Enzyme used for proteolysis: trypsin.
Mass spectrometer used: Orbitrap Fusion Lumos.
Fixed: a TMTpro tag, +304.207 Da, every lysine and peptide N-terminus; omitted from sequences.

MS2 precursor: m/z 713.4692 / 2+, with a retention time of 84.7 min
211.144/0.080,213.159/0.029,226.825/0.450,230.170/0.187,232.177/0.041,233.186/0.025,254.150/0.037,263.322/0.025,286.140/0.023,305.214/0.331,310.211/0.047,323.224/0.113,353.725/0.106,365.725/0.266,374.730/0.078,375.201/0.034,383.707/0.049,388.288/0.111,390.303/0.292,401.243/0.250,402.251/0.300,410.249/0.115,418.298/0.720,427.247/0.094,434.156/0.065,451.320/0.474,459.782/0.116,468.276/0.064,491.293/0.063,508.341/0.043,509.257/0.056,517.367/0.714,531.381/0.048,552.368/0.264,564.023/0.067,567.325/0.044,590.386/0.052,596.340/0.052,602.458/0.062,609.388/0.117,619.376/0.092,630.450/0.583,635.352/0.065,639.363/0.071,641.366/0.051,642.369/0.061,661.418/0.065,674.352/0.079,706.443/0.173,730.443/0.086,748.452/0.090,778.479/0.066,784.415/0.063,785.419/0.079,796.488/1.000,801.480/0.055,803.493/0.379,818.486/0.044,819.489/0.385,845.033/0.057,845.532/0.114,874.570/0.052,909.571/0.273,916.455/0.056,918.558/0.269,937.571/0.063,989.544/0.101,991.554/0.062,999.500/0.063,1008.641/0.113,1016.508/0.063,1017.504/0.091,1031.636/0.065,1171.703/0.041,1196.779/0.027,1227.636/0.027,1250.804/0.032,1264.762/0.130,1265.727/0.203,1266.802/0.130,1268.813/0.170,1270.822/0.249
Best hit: IVLPFTK, 90%
Mods: only the fixed ones; Formula: C57[13C]14H118N10[15N]4O15
Assignments: y(4) at 796.49; b(1) at 418.30; b(2) at 517.37; b(3) at 630.45; y(1) at 451.32; tag ion at 305.21; a(1) at 390.30; y(5) at 909.57; y(2) at 552.37; y(6) at 1008.64; y(4)-H2O at 778.48; a(3) at 602.46; b(5) at 874.57; internal-VLP at 310.21
Apparently also in the isolation window: IATASAVLASFPPGTK/3 at m/z 713.76, with b(3) at 590.39; y(3) at 609.39; b(4) at 661.42; y(4) at 706.44; b(5) at 748.45; y(5) at 803.49; b(6) at 819.49; b(7) at 918.56; b(8) at 1031.64